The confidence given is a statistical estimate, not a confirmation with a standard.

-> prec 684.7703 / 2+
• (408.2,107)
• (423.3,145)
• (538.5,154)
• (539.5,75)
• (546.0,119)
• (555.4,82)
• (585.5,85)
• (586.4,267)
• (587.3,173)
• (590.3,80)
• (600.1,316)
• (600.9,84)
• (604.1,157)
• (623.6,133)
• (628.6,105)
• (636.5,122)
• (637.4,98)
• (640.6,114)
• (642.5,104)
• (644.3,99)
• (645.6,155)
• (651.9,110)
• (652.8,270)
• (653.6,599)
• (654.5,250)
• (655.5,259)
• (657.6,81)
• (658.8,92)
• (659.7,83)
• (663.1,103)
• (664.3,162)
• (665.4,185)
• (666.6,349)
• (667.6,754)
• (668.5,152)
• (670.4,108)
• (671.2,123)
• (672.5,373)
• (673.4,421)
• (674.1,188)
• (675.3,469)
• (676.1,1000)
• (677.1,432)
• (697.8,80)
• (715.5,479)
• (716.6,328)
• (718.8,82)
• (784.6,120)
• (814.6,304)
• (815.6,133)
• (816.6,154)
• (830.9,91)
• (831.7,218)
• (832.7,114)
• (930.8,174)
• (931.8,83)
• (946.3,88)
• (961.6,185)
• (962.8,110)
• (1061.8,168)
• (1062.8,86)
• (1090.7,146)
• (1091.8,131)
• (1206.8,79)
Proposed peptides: {"YDEM(ox)VEYM(ox)EK": "99%"}
Mass error: -0.1 ppm
Cleavages seen: 6 of 9
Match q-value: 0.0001
Taxon: Selaginella moellendorffii
Precursor neutral mass: 1367.526 Da
Identified fragments: 408.2: b(3) or y(6) 2+, 423.3: y(3), 546.0: y(8) 2+, 555.4: b(4), 586.4: y(4), 636.5: b(5)-H2O, 676.1: prec-H2O 2+, 715.5: y(5), 814.6: y(6), 815.6: y(6) iso1, 961.6: y(7), 1090.7: y(8)

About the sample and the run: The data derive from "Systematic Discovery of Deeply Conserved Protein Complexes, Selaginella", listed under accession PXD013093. In terms of species, the sample is from Selaginella moellendorffii. Experimental condition: run type: fraction series; material: green tissue; extract: native protein extract, size exclusion chromatography; fraction: SEC fraction 20. Digest: trypsin. Mass spectrometer: Orbitrap Fusion Lumos. MS2 resolution: low (0.5 m/z tolerance).